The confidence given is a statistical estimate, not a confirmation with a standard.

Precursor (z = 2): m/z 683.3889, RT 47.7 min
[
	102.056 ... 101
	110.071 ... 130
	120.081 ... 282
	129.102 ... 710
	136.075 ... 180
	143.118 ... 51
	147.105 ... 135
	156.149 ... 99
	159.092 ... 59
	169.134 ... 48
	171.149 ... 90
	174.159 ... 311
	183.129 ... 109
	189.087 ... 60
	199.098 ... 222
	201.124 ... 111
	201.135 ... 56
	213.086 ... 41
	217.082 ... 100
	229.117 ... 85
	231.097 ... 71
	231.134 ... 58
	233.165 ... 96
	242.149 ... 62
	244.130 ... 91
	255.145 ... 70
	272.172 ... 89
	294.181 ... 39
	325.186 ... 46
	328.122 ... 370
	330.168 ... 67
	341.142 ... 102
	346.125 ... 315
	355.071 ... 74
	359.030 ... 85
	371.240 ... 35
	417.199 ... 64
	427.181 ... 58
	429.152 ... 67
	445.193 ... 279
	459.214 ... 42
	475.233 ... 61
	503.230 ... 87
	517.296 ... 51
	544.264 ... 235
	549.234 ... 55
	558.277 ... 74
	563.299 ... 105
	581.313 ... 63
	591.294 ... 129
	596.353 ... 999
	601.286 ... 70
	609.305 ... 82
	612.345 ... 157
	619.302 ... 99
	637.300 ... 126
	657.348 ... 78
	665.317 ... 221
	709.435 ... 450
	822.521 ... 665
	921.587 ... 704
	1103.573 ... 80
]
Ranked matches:
1. DTEVVLIPAGVPR (confident, 99%)
Elemental formula: C61H104N16O19 | Monoisotopic mass: 1364.7664 Da | Cleavages seen: 8 of 12 | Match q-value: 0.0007 | Residues the ladder does not order: D1-T2, P8-G10, P12-R13
Explained peaks: y6 at 596.353, y9 at 921.587, y8 at 822.521, y7 at 709.435, b3 at 346.125, b4 at 445.193, b5 at 544.264, int EV-CO at 201.124, immonium E at 102.056, b2 at 217.082, y2 at 272.172, int EV at 229.117, b6 at 657.348, int TE at 231.097, y2-NH3 at 255.145, int TEV at 330.168, a4 at 417.199, a2 at 189.087, b4-H2O at 427.181, int PAGV at 325.186, int TE-H2O at 213.086, y3 at 371.240

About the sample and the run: Digest: trypsin.